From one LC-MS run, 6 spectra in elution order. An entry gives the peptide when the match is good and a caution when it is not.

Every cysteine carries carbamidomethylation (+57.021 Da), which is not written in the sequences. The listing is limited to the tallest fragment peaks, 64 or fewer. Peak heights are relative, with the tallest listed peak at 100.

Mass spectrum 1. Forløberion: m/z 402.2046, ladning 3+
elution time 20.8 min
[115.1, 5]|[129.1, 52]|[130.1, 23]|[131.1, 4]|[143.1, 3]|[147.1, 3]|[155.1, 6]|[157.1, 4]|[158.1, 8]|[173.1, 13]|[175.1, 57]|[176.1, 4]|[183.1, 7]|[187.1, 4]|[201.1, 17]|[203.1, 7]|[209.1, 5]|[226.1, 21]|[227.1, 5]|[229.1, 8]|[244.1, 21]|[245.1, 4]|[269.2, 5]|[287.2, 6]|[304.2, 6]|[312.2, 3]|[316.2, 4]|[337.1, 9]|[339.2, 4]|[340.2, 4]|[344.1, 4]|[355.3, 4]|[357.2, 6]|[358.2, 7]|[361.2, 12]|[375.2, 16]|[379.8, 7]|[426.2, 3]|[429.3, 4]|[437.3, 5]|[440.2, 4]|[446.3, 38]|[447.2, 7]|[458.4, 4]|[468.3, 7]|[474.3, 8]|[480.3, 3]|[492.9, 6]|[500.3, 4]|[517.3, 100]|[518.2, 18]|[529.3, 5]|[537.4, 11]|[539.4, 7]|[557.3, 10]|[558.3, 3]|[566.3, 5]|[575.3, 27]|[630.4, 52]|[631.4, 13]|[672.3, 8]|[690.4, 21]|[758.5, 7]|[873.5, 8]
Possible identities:
* MAEDKIAAAER (99%)
Theoretical neutral mass: 1203.5918 Da
Precursor mass error: +0.2 ppm
Fragment ions:
[115.1, 5] ?|[129.1, 52] ?|[130.1, 23] ?|[131.1, 4] ?|[143.1, 3] ?|[147.1, 3] ?|[155.1, 6] ?|[157.1, 4] ?|[158.1, 8] y1-NH3|[173.1, 13] ?|[175.1, 57] y1|[176.1, 4] ?|[183.1, 7] ?|[187.1, 4] ?|[201.1, 17] ?|[203.1, 7] b2|[209.1, 5] ?|[226.1, 21] ?|[227.1, 5] ?|[229.1, 8] ?|[244.1, 21] ?|[245.1, 4] ?|[269.2, 5] ?|[287.2, 6] y2-NH3|[304.2, 6] ?|[312.2, 3] ?|[316.2, 4] ?|[337.1, 9] ?|[339.2, 4] ?|[340.2, 4] ?|[344.1, 4] ?|[355.3, 4] ?|[357.2, 6] y3-H2O|[358.2, 7] y3-NH3|[361.2, 12] ?|[375.2, 16] y3|[379.8, 7] y7²⁺|[426.2, 3] ?|[429.3, 4] ?|[437.3, 5] y8²⁺|[440.2, 4] ?|[446.3, 38] y4|[447.2, 7] ?|[458.4, 4] ?|[468.3, 7] ?|[474.3, 8] ?|[480.3, 3] ?|[492.9, 6] ?|[500.3, 4] y5-NH3|[517.3, 100] y5|[518.2, 18] y5 isotope|[529.3, 5] ?|[537.4, 11] y10²⁺|[539.4, 7] ?|[557.3, 10] b5-H2O|[558.3, 3] b5-H2O isotope|[566.3, 5] ?|[575.3, 27] b5|[630.4, 52] y6|[631.4, 13] y6 isotope|[672.3, 8] ?|[690.4, 21] ?|[758.5, 7] y7|[873.5, 8] y8

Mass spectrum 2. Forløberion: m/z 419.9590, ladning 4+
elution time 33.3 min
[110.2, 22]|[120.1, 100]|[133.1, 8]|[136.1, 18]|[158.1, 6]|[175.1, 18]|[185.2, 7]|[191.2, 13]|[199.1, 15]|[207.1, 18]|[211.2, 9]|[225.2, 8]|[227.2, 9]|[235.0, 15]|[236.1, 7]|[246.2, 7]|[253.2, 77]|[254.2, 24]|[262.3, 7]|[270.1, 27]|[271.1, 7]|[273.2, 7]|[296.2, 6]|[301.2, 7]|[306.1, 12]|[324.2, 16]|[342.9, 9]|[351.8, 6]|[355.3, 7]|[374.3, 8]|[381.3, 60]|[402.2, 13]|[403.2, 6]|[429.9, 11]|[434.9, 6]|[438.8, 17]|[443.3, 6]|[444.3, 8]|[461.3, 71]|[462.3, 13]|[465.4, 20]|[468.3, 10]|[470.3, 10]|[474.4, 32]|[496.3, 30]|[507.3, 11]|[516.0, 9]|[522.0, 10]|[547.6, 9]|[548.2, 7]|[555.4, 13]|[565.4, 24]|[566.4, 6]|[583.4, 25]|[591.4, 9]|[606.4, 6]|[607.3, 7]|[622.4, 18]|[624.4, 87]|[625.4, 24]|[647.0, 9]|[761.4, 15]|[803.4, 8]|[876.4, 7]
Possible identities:
* LRPESFADHYSQAR (99%)
Theoretical neutral mass: 1675.8067 Da
Precursor mass error: +0.1 ppm
Fragment ions:
[110.2, 22] immonium H|[120.1, 100] immonium F|[133.1, 8] ?|[136.1, 18] immonium Y|[158.1, 6] y1-NH3|[175.1, 18] y1|[185.2, 7] ?|[191.2, 13] ?|[199.1, 15] ?|[207.1, 18] ?|[211.2, 9] ?|[225.2, 8] ?|[227.2, 9] ?|[235.0, 15] ?|[236.1, 7] ?|[246.2, 7] y2|[253.2, 77] b2-NH3|[254.2, 24] ?|[262.3, 7] ?|[270.1, 27] b2|[271.1, 7] ?|[273.2, 7] ?|[296.2, 6] ?|[301.2, 7] ?|[306.1, 12] ?|[324.2, 16] ?|[342.9, 9] ?|[351.8, 6] ?|[355.3, 7] ?|[374.3, 8] y3|[381.3, 60] y6²⁺|[402.2, 13] ?|[403.2, 6] ?|[429.9, 11] ?|[434.9, 6] ?|[438.8, 17] y7²⁺|[443.3, 6] y4-H2O|[444.3, 8] y4-NH3|[461.3, 71] y4|[462.3, 13] y4 isotope|[465.4, 20] y8-H2O²⁺|[468.3, 10] a4|[470.3, 10] ?|[474.4, 32] y8²⁺|[496.3, 30] b4|[507.3, 11] ?|[516.0, 9] ?|[522.0, 10] ?|[547.6, 9] ?|[548.2, 7] ?|[555.4, 13] a5|[565.4, 24] b5-H2O|[566.4, 6] ?|[583.4, 25] b5|[591.4, 9] y10²⁺|[606.4, 6] y5-H2O|[607.3, 7] y5-NH3|[622.4, 18] ?|[624.4, 87] y5|[625.4, 24] y5 isotope|[647.0, 9] ?|[761.4, 15] y6|[803.4, 8] ?|[876.4, 7] y7

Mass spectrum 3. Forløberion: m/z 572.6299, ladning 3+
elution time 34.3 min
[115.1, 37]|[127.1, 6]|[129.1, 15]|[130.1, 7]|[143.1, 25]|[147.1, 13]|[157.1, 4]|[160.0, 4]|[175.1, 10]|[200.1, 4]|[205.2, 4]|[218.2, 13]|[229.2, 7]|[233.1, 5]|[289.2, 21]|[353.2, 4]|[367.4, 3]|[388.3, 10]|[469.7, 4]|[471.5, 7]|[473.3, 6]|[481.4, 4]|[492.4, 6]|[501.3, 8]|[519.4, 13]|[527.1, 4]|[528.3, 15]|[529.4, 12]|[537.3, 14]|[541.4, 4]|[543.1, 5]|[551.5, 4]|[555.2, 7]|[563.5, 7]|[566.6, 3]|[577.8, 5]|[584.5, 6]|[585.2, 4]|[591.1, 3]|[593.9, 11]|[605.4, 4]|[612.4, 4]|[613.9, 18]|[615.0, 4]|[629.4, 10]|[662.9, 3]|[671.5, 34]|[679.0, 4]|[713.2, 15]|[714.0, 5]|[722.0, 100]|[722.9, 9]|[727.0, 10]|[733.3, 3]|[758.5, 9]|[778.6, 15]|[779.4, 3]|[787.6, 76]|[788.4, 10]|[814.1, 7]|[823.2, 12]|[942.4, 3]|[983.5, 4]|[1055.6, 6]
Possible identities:
* AAM(+15.99)AERSPQEQLVAAK (65%)
* AAM(+15.99)ADRTPQEQLVAAK (30%)
More than one sequence is compatible with the scan.
Fragment ions (top candidate):
[115.1, 37] a2|[127.1, 6] ?|[129.1, 15] y1-H2O|[130.1, 7] ?|[143.1, 25] b2|[147.1, 13] y1|[157.1, 4] ?|[160.0, 4] ?|[175.1, 10] ?|[200.1, 4] y2-H2O|[205.2, 4] ?|[218.2, 13] y2|[229.2, 7] ?|[233.1, 5] ?|[289.2, 21] y3|[353.2, 4] ?|[367.4, 3] ?|[388.3, 10] y4|[469.7, 4] ?|[471.5, 7] ?|[473.3, 6] ?|[481.4, 4] ?|[492.4, 6] y9²⁺|[501.3, 8] y5|[519.4, 13] ?|[527.1, 4] ?|[528.3, 15] ?|[529.4, 12] ?|[537.3, 14] ?|[541.4, 4] ?|[543.1, 5] ?|[551.5, 4] ?|[555.2, 7] ?|[563.5, 7] ?|[566.6, 3] ?|[577.8, 5] ?|[584.5, 6] ?|[585.2, 4] ?|[591.1, 3] ?|[593.9, 11] ?|[605.4, 4] ?|[612.4, 4] y6-NH3|[613.9, 18] y11²⁺|[615.0, 4] ?|[629.4, 10] y6|[662.9, 3] ?|[671.5, 34] ?|[679.0, 4] ?|[713.2, 15] ?|[714.0, 5] ?|[722.0, 100] ?|[722.9, 9] ?|[727.0, 10] ?|[733.3, 3] b7|[758.5, 9] y7|[778.6, 15] y14-H2O²⁺|[779.4, 3] ?|[787.6, 76] y14²⁺|[788.4, 10] ?|[814.1, 7] ?|[823.2, 12] y15²⁺|[942.4, 3] ?|[983.5, 4] y9|[1055.6, 6] ?

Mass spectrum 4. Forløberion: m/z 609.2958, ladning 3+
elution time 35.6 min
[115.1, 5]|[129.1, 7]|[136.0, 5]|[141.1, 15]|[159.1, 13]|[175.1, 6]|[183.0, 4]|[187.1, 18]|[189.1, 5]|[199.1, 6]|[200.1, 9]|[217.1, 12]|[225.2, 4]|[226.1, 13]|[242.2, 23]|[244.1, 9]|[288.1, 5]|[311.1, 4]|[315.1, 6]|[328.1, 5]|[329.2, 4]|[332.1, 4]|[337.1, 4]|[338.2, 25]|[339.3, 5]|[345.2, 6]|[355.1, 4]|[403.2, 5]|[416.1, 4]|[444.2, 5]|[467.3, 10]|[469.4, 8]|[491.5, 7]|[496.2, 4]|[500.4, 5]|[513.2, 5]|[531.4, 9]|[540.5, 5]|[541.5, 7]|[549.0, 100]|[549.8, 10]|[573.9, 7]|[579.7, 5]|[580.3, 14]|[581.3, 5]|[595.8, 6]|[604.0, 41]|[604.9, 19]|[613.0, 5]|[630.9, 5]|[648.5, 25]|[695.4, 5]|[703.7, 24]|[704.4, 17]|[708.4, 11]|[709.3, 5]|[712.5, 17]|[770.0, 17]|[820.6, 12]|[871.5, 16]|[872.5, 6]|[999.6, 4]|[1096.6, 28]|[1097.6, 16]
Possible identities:
* ADTDQAQPQYKIEYR (99%)
Theoretical neutral mass: 1824.8642 Da
Precursor mass error: +0.7 ppm
Fragment ions:
[115.1, 5] ?|[129.1, 7] ?|[136.0, 5] immonium Y|[141.1, 15] ?|[159.1, 13] a2|[175.1, 6] y1|[183.0, 4] ?|[187.1, 18] b2|[189.1, 5] ?|[199.1, 6] ?|[200.1, 9] ?|[217.1, 12] ?|[225.2, 4] ?|[226.1, 13] ?|[242.2, 23] ?|[244.1, 9] ?|[288.1, 5] b3|[311.1, 4] ?|[315.1, 6] ?|[328.1, 5] ?|[329.2, 4] ?|[332.1, 4] ?|[337.1, 4] ?|[338.2, 25] y2|[339.3, 5] ?|[345.2, 6] ?|[355.1, 4] ?|[403.2, 5] b4|[416.1, 4] ?|[444.2, 5] ?|[467.3, 10] y3|[469.4, 8] b9-H2O²⁺ or y11-H2O³⁺|[491.5, 7] ?|[496.2, 4] ?|[500.4, 5] y7²⁺|[513.2, 5] b5-H2O|[531.4, 9] ?|[540.5, 5] ?|[541.5, 7] ?|[549.0, 100] y8²⁺|[549.8, 10] ?|[573.9, 7] ?|[579.7, 5] ?|[580.3, 14] y4|[581.3, 5] y4 isotope|[595.8, 6] ?|[604.0, 41] ?|[604.9, 19] ?|[613.0, 5] y9²⁺|[630.9, 5] ?|[648.5, 25] y10²⁺|[695.4, 5] ?|[703.7, 24] ?|[704.4, 17] ?|[708.4, 11] y5|[709.3, 5] y5 isotope|[712.5, 17] y11²⁺|[770.0, 17] y12²⁺|[820.6, 12] y13²⁺|[871.5, 16] y6|[872.5, 6] y6 isotope|[999.6, 4] y7|[1096.6, 28] y8|[1097.6, 16] y8 isotope

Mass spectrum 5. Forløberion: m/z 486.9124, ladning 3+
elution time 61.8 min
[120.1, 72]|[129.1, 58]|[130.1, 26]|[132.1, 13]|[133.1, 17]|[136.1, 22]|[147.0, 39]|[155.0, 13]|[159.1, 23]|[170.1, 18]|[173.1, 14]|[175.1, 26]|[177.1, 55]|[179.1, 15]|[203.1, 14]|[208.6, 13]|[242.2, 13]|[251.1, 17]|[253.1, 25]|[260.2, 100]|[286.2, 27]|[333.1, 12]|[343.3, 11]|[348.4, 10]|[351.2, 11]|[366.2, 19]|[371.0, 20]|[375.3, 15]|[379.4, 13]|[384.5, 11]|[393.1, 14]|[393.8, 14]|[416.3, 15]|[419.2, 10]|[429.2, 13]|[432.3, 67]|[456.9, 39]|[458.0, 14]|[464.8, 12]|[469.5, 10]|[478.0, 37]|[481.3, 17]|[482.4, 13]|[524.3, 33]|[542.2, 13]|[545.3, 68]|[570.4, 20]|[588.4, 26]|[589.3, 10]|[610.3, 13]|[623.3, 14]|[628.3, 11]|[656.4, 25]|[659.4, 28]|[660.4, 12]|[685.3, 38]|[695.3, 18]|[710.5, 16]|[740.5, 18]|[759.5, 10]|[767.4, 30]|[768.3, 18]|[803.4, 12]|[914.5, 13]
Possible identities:
* GFDHLDTQLGDLK (99%)
Theoretical neutral mass: 1457.7151 Da
Precursor mass error: +0.2 ppm
Fragment ions:
[120.1, 72] immonium F|[129.1, 58] y1-H2O|[130.1, 26] ?|[132.1, 13] ?|[133.1, 17] ?|[136.1, 22] ?|[147.0, 39] y1|[155.0, 13] ?|[159.1, 23] ?|[170.1, 18] ?|[173.1, 14] ?|[175.1, 26] ?|[177.1, 55] a2|[179.1, 15] ?|[203.1, 14] ?|[208.6, 13] ?|[242.2, 13] y2-H2O|[251.1, 17] ?|[253.1, 25] ?|[260.2, 100] y2|[286.2, 27] ?|[333.1, 12] ?|[343.3, 11] b6²⁺|[348.4, 10] ?|[351.2, 11] ?|[366.2, 19] ?|[371.0, 20] ?|[375.3, 15] y3|[379.4, 13] ?|[384.5, 11] ?|[393.1, 14] ?|[393.8, 14] b7²⁺|[416.3, 15] ?|[419.2, 10] ?|[429.2, 13] ?|[432.3, 67] y4|[456.9, 39] ?|[458.0, 14] ?|[464.8, 12] ?|[469.5, 10] ?|[478.0, 37] ?|[481.3, 17] ?|[482.4, 13] ?|[524.3, 33] ?|[542.2, 13] ?|[545.3, 68] y5|[570.4, 20] b5 or y10²⁺|[588.4, 26] ?|[589.3, 10] ?|[610.3, 13] ?|[623.3, 14] ?|[628.3, 11] ?|[656.4, 25] ?|[659.4, 28] ?|[660.4, 12] ?|[685.3, 38] b6|[695.3, 18] ?|[710.5, 16] ?|[740.5, 18] ?|[759.5, 10] ?|[767.4, 30] ?|[768.3, 18] ?|[803.4, 12] ?|[914.5, 13] ?

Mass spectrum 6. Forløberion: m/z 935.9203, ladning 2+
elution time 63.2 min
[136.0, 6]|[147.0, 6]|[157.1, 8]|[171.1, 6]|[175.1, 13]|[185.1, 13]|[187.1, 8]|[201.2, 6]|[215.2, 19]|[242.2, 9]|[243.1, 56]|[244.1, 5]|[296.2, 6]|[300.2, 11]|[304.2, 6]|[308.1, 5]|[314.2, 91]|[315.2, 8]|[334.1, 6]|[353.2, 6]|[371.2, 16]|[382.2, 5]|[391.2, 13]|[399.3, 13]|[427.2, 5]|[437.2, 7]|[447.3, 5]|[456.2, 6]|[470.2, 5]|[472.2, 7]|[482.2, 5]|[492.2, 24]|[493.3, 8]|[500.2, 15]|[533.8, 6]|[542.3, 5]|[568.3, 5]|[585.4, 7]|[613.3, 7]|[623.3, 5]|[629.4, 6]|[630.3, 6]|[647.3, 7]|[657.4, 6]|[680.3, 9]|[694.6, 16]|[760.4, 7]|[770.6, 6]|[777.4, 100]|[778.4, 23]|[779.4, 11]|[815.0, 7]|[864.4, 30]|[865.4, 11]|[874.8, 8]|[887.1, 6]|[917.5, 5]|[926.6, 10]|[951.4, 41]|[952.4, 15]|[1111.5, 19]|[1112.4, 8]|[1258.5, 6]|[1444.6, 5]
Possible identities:
* IEALGEFCSSPGMTSER (99%)
Theoretical neutral mass: 1869.8237 Da
Precursor mass error: +1.3 ppm
Fragment ions:
[136.0, 6] ?|[147.0, 6] ?|[157.1, 8] y1-H2O|[171.1, 6] ?|[175.1, 13] y1|[185.1, 13] ?|[187.1, 8] ?|[201.2, 6] ?|[215.2, 19] a2|[242.2, 9] ?|[243.1, 56] b2|[244.1, 5] ?|[296.2, 6] b3-H2O|[300.2, 11] ?|[304.2, 6] y2|[308.1, 5] ?|[314.2, 91] b3|[315.2, 8] ?|[334.1, 6] ?|[353.2, 6] ?|[371.2, 16] ?|[382.2, 5] ?|[391.2, 13] y3|[399.3, 13] a4|[427.2, 5] b4|[437.2, 7] ?|[447.3, 5] ?|[456.2, 6] a5|[470.2, 5] ?|[472.2, 7] ?|[482.2, 5] ?|[492.2, 24] y4|[493.3, 8] y4 isotope|[500.2, 15] ?|[533.8, 6] ?|[542.3, 5] ?|[568.3, 5] ?|[585.4, 7] a6|[613.3, 7] b6|[623.3, 5] y5|[629.4, 6] ?|[630.3, 6] ?|[647.3, 7] ?|[657.4, 6] ?|[680.3, 9] y6|[694.6, 16] y12²⁺|[760.4, 7] b7|[770.6, 6] ?|[777.4, 100] y7|[778.4, 23] y7 isotope|[779.4, 11] ?|[815.0, 7] y15²⁺|[864.4, 30] y8|[865.4, 11] y8 isotope|[874.8, 8] ?|[887.1, 6] ?|[917.5, 5] ?|[926.6, 10] ?|[951.4, 41] y9|[952.4, 15] y9 isotope|[1111.5, 19] y10|[1112.4, 8] y10 isotope|[1258.5, 6] y11|[1444.6, 5] y13

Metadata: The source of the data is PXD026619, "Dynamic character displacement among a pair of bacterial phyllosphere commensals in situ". Species listed for the study: Rhizobium sp. Leaf68 and Sphingomonas sp. Leaf257. Cell pellets lysed in urea with sonication, reduced, alkylated, trypsin digested, C18 desalted; analysed by nanoUPLC on Orbitrap Fusion Tribrid, 3% ACN/0.1% FA resolubilization. The protease used was trypsin. Tandem mass spectra were obtained on Orbitrap Fusion by means of HCD fragmentation. Fragment tolerance: 0.5 m/z.